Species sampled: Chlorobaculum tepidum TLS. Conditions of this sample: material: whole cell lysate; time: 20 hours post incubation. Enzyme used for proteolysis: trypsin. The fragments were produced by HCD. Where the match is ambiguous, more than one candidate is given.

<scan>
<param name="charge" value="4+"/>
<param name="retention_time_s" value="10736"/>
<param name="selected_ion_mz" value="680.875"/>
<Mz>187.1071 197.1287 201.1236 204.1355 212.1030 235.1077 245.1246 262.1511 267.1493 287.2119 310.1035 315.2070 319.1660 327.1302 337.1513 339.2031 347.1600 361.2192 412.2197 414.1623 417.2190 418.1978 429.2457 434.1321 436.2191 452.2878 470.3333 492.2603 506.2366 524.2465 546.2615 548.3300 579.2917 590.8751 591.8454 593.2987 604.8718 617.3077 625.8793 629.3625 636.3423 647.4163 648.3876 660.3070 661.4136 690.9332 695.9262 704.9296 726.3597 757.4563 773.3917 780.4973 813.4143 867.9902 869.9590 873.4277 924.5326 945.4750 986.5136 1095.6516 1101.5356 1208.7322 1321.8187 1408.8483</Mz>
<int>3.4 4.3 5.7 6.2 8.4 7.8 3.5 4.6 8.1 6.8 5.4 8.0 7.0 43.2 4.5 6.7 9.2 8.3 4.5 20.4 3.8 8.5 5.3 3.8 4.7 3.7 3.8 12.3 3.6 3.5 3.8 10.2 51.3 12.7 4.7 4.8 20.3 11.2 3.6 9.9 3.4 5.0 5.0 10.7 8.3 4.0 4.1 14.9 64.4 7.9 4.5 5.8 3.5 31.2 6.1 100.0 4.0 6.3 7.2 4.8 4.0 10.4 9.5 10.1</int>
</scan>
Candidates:
  KSNVSLKPVAAIISPNDIFFSMVSR (0.99)
Modified residues: none | Formula: C123H202N32O35S | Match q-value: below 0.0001 | From protein: Protoporphyrinogen oxidase, putative (CT1898, Q8KB91) | Protein's organism: Chlorobaculum tepidum | Neutral mass: 2719.471 Da
Matched peaks: 187.1071 (int VS), 197.1287 (int PV), 201.1236 (int SL), 212.1030 (int PN), 235.1077 (int FS), 245.1246 (y(2)-NH3), 262.1511 (y(2)), 327.1302 (int PND), 339.2031 (int PVAA), 361.2192 (y(3)), 412.2197 (b(4)-NH3), 414.1623 (int SPND), 429.2457 (b(4)), 452.2878 (int PVAAI), 492.2603 (y(4)), 548.3300 (b(11)++), 579.2917 (y(5)), 604.8718 (b(12)++), 629.3625 (b(6)), 661.4136 (b(13)++), 695.9262 (b(14)-H2O++), 704.9296 (b(14)++), 726.3597 (y(6)), 757.4563 (b(7)), 813.4143 (y(14)++), 867.9902 (b(17)++), 873.4277 (y(7)), 924.5326 (b(18)++), 986.5136 (y(8)), 1095.6516 (b(11)), 1101.5356 (y(9)), 1208.7322 (b(12)), 1321.8187 (b(13)), 1408.8483 (b(14))